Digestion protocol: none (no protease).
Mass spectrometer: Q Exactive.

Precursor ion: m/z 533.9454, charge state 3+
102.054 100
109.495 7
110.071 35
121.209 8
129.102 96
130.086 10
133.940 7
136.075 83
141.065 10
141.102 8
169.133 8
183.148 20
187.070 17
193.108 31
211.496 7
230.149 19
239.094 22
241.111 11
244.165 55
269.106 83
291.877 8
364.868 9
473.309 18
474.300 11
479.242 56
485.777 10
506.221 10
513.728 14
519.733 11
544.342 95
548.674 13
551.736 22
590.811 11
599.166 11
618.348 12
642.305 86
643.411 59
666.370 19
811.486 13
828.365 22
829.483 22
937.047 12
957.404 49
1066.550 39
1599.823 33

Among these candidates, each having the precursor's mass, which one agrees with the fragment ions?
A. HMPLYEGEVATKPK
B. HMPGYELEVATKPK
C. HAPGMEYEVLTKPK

Answer A: HMPLYEGEVATKPK.

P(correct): 99%
Annotation:
| m/z | ion |
|---|---|
| 244.165 | y2 |
| 473.309 | y4 |
| 544.342 | y5 |
| 643.411 | y6 |
| 829.483 | y8 |
| 666.370 | y12++ |
| 269.106 | b2 |
| 479.242 | b4 |
| 642.305 | b5 |
| 828.365 | b7 |
| 957.404 | b8 |
| 129.102 | y1-H2O |
| 130.086 | y1-NH3 |
| 519.733 | b9-H2O++ |
| 241.111 | a2 |
| 1599.823 | precursor |
| 187.070 | internal EG |
| 230.149 | internal TK |
| 102.054 | immonium E |
| 110.071 | immonium H |
| 136.075 | immonium Y |